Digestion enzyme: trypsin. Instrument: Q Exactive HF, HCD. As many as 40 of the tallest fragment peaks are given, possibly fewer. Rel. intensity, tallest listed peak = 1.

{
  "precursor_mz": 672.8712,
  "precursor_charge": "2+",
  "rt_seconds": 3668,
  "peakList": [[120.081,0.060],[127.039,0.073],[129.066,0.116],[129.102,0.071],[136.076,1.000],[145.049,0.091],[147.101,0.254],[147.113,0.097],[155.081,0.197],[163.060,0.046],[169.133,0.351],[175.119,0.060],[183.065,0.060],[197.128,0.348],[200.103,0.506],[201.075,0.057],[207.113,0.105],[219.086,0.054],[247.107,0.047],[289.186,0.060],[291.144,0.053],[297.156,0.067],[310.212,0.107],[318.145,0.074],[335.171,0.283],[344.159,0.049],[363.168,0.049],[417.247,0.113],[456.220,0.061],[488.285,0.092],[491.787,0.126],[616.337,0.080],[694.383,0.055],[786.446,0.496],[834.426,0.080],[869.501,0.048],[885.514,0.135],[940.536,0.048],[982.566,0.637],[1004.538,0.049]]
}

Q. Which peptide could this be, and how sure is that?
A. AGAYPVLGGAAGAAAK
ID confidence: 0.99

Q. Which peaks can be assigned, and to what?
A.
y1 147.113
y3 289.186
y5 417.247
y6 488.285
y8 616.337
y10 786.446
y11 885.514
y12 982.566
y12++ 491.787
b2 129.066
b3 200.103
b4 363.168
y1-H2O 129.102
a4 335.171
PV-CO internal 169.133
PV internal 197.128
PVL internal 310.212
imm. Y 136.076

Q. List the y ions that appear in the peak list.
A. y1, y3, y5, y6, y8, y10, y11 and y12.

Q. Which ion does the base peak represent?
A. The peak at m/z 136.076 is assigned to imm. Y, which represents the immonium ion of tyrosine.

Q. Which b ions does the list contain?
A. b2, b3 and b4.